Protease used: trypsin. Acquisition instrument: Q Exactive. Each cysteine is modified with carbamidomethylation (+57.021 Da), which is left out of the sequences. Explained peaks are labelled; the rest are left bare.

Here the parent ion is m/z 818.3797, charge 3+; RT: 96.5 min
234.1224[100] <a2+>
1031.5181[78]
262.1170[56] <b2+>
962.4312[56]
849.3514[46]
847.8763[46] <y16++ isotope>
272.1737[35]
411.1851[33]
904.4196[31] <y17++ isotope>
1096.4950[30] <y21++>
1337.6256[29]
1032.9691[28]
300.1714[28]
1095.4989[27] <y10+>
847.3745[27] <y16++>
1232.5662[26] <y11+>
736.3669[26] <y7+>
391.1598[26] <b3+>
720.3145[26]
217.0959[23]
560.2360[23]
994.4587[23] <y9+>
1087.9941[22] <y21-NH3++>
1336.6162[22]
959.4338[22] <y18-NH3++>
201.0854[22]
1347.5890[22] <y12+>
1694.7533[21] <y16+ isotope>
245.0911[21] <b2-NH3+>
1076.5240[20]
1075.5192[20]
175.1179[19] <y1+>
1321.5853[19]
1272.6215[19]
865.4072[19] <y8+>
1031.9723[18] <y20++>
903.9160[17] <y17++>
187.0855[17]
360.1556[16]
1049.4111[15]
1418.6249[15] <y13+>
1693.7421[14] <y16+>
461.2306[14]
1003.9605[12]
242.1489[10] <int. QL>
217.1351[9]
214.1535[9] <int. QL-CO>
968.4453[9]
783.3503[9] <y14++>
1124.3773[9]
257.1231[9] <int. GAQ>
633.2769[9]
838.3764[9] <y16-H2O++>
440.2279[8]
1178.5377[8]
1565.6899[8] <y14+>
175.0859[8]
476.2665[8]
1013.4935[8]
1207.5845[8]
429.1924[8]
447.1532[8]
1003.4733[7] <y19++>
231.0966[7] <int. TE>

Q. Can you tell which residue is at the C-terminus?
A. R (arginine).

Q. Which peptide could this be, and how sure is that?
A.
1. NFEGAQLGAFADHTEEGGGNIYR - fairly confident, 90%